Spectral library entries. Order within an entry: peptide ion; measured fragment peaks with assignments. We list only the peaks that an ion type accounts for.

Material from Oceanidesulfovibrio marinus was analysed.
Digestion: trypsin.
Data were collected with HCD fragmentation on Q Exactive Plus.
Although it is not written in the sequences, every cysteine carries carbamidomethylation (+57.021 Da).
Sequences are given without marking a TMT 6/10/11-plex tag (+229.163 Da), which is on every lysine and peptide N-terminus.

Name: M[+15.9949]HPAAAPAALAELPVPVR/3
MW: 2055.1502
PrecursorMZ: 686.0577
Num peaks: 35
141.102 16 PA-CO internal
169.097 36 PA internal
169.133 7 PV-CO internal
175.119 13 y1
185.128 8 AL internal
197.128 8 PV internal
230.170 14 intact tag
240.134 56 PAA internal
311.171 15 PAAA internal
341.680 48 b4++
353.218 9 PAAL internal
354.212 19 y3-NH3
371.239 21 y3
412.717 94 b6++
424.256 7 PAALA internal
450.266 10 b2-CH4SO
461.243 12 b7++
496.762 64 b8++
514.264 39 b2
532.281 78 b9++
553.299 7 PAALAE internal
567.361 100 y5
588.822 27 b10++
624.340 12 b11++
680.444 35 y6
688.863 10 b12++
753.390 15 b5
760.429 16 b6-CH4SO
809.487 35 y7
824.427 41 b6
880.524 45 y8
993.609 19 y9
1064.650 15 y10
1135.679 9 y11
1232.735 25 y12
Confidence: 99%

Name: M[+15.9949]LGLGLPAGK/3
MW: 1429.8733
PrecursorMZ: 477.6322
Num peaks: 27
104.053 2 imm. M
141.102 30 PA-CO internal
143.118 5 LG-CO internal
169.097 23 PA internal
171.113 1 LG internal
183.149 14 LP-CO internal
211.144 6 LP internal
226.118 2 PAG internal
230.170 17 intact tag
301.197 100 y4++
376.275 19 y1
377.205 8 b1
426.291 2 b2-CH4SO
433.297 76 y2
483.312 5 b3-CH4SO
490.288 5 b2
504.334 68 y3
547.310 21 b3
583.377 1 y4-H2O
601.386 72 y4
632.403 2 a4
653.418 39 b5-CH4SO
660.394 10 b4
717.416 64 b5
766.502 15 b6-CH4SO
802.505 8 a6
830.500 18 b6
Confidence: 99%

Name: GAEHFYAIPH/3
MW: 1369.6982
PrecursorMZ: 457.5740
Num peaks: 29
102.055 3 imm. E
110.072 100 imm. H
120.081 47 imm. F
136.076 11 imm. Y
156.077 50 y1
230.170 14 intact tag
235.108 2 YA internal
235.119 42 y2-H2O
253.129 70 y2
283.144 5 FY-CO internal
287.192 2 b1
303.663 2 b4-H2O++
311.139 3 FY internal
312.668 58 b4++
330.234 2 a2
358.228 8 b2
366.214 2 y3
382.176 4 FYA internal
386.203 35 b5++
437.249 3 y4
459.277 9 a3
467.734 28 b6++
487.271 55 b3
503.253 28 b7++
596.334 5 a4
600.315 3 y5
624.330 22 b4
747.381 1 y6
771.399 2 b5
Confidence: 99%

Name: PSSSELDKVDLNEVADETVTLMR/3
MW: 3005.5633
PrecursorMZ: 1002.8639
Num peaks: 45
158.092 3 y1-NH3
175.119 24 y1
230.170 49 intact tag
289.133 4 y2-NH3
301.672 4 y5-NH3++
306.159 2 y2
402.216 3 y3-NH3
414.255 5 b2
419.243 3 y3
520.292 6 y4
572.361 4 DKV internal
619.358 3 y5
651.869 12 b8++
701.402 22 b9++
717.363 8 b5
720.406 9 y6
758.916 100 b10++
815.460 12 b11++
830.444 3 b6
849.450 26 y7
872.477 11 b12++
937.000 22 b13++
945.472 34 b7
964.481 7 y8
986.538 17 b14++
996.860 26 parent-H2O+++
1022.056 7 b15++
1031.556 39 y16++
1035.512 13 y9
1079.567 24 b16++
1089.071 4 y17++
1134.583 9 y10
1144.091 6 b17++
1144.591 11 b17++ 13C
1145.609 8 y18++
1185.605 2 b18-H2O++
1235.143 2 b19-H2O++
1244.152 3 b19++
1263.624 5 y11
1285.668 4 b20-H2O++
1377.670 7 y12
1416.725 7 b22++
1490.751 25 y13
1605.774 7 y14
1704.843 2 y15
Confidence: 99%